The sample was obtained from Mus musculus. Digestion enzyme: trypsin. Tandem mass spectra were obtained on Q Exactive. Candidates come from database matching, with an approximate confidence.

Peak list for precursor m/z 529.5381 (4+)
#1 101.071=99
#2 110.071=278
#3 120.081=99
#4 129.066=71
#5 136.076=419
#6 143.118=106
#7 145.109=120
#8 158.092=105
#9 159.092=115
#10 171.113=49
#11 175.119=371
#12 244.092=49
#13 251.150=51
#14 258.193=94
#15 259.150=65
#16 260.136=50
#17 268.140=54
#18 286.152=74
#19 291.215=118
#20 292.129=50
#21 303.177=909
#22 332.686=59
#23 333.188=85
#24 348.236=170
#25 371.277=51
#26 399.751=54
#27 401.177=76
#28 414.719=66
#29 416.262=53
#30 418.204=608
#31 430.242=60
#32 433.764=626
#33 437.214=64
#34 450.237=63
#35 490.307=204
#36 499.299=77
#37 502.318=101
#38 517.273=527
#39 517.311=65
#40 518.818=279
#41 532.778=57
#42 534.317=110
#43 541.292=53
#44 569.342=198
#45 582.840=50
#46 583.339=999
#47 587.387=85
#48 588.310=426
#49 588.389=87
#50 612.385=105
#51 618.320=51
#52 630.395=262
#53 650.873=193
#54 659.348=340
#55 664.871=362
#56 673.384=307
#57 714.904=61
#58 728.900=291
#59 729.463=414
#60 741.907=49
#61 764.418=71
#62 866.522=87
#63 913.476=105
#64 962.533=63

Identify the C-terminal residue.
Arginine, R.

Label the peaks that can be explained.
immonium Q (101.071), immonium H (110.071), internal GA (129.066), immonium Y (136.076), internal LG-CO (143.118), tag ion (145.109), y1-NH3 (158.092), internal LG (171.113), y1 (175.119), internal DGA (244.092), internal HL (251.150), b1 (258.193), y3-NH3 (286.152), internal YQ (292.129), y3 (303.177), y4-NH3 (401.177), b3 (416.262), y4 (418.204), b7(2+) (433.764), internal HLGE (437.214), b8(2+) (490.307), b4-H2O (499.299), y5 (517.273), b4 (517.311), b9(2+) (518.818), b10(2+) (583.339), y6 (588.310), b5-H2O (612.385), b5 (630.395), y7 (659.348), b11(2+) (664.871), b12(2+) (728.900), b6 (729.463), b13(2+) (764.418), b7 (866.522)

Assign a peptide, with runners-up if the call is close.
(+144.10)-LASTLVHLGEYQAAVDGAR [confident, 99%]

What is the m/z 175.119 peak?
The peak at m/z 175.119 comes from y1, that is, the last residue (R), charge 1+.

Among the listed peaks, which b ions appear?
b1, b3, b4, b5, b6, b7, b8, b9, b10, b11, b12 and b13.

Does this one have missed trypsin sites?
None.